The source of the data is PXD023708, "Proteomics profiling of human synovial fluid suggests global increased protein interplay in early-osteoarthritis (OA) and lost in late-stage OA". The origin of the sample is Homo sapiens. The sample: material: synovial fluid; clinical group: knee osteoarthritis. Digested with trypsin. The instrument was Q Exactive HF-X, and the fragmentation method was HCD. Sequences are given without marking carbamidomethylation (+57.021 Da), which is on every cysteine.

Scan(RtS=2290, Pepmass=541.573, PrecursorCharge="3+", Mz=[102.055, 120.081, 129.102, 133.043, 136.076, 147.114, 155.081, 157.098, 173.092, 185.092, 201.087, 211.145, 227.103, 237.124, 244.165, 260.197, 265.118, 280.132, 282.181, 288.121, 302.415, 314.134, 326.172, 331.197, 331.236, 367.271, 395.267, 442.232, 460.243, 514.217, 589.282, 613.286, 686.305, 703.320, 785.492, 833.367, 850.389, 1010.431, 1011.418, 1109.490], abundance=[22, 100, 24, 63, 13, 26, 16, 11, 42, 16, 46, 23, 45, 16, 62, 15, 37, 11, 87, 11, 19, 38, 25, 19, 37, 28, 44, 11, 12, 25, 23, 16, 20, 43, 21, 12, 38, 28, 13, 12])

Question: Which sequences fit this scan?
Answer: AESPEVCFNEESPK
How sure: 99%

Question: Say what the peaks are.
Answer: 102.055 [imm(E)], 120.081 [imm(F)], 129.102 [y1-18], 133.043 [imm(C(cam))], 147.114 [y1], 157.098 [y3-18^2], 173.092 [a2], 185.092 [int SP], 201.087 [b2], 227.103 [int PE], 244.165 [y2], 288.121 [b3], 314.134 [int ESP], 326.172 [int PEV], 331.197 [y3], 442.232 [y4-18], 460.243 [y4], 514.217 [b5], 589.282 [y5], 613.286 [b6], 686.305 [y6-17], 703.320 [y6], 833.367 [y7-17], 850.389 [y7], 1010.431 [y8], 1109.490 [y9]

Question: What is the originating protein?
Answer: Afamin (AFM, P43652), residues 583 to 596.

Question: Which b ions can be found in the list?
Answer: b2, b3, b5 and b6.

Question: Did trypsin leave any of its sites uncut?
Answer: Zero.